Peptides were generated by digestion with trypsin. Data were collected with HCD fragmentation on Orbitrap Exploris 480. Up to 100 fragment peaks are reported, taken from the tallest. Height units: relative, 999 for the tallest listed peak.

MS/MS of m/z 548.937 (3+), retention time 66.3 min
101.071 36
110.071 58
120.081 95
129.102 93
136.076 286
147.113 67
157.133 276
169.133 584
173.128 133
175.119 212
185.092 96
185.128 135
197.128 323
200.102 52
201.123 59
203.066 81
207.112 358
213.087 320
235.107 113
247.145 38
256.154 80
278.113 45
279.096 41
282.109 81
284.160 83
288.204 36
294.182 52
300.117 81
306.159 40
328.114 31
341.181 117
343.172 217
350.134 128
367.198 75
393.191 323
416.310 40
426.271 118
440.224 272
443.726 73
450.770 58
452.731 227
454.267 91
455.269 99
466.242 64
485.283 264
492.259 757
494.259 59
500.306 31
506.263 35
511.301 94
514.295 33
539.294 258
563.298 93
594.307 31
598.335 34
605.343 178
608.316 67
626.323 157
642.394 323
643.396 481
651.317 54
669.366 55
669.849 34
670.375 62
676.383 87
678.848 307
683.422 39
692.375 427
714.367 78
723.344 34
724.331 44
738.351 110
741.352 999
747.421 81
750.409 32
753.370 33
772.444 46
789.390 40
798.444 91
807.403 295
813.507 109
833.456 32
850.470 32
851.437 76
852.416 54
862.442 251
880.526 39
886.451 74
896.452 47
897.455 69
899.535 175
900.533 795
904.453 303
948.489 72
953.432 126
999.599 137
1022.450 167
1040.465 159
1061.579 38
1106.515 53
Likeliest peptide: RGEPVSDPDSIVSMR
Chance of being right: 0.99
Other candidates: none close
Formula: C67H113N21O25S | Calculated monoisotopic mass: 1643.7937 Da | Bonds covered: 12 of 14 | Stretches of unproven order: R1-E3
Ions assigned: 741.352 b_7 | 492.259 y_4 | 692.375 y_6 | 393.191 y_3 | 904.453 y_8 | 807.403 y_7 | 440.224 b_4 | 539.294 b_5 | 452.731 y_8^2 | 343.172 b_3 | 175.119 y_1 | 605.343 y_5 | 1022.450 b_10-H2O | 1040.465 b_10 | 626.323 b_6 | 953.432 b_9 | 511.301 a_5 | 284.160 PVS internal | 282.109 SDP-H2O internal | 300.117 SDP internal | 886.451 y_8-H2O | 443.726 y_8-H2O^2 | 608.316 b_6-H2O | 1106.515 y_10 | 724.331 b_7-NH3 | 306.159 y_2 | 789.390 y_7-H2O | 723.344 b_7-H2O | 328.114 DPD internal